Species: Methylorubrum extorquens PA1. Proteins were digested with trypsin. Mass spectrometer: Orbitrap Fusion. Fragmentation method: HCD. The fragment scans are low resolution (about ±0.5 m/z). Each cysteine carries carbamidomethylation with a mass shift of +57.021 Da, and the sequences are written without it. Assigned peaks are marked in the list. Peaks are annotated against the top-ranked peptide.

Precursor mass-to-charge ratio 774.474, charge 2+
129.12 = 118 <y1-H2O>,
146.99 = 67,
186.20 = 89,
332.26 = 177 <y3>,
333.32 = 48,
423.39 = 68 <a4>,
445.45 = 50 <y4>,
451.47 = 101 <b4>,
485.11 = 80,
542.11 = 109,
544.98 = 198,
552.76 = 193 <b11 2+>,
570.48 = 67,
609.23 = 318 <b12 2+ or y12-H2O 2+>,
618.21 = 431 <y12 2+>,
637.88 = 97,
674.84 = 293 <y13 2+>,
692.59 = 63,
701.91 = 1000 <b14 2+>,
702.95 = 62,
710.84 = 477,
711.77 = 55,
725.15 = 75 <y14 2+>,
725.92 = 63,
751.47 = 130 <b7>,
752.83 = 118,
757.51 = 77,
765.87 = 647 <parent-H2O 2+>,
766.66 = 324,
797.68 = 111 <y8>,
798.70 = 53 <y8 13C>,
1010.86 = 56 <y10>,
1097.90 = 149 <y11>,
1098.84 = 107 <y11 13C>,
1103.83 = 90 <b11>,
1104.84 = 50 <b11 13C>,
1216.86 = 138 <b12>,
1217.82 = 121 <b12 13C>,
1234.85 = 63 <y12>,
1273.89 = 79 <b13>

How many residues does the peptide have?
It has 15 residues.

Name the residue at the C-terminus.
Lysine (K).

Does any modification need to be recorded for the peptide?
Nope.

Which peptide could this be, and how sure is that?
{"VTIHSGRPGVVIGKK": "firm"}

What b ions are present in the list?
b4, b7, b11, b12, b13 and b14.

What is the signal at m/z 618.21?
m/z 618.21 = y12 2+; the last 12 residues (HSGRPGVVIGKK), charge 2+.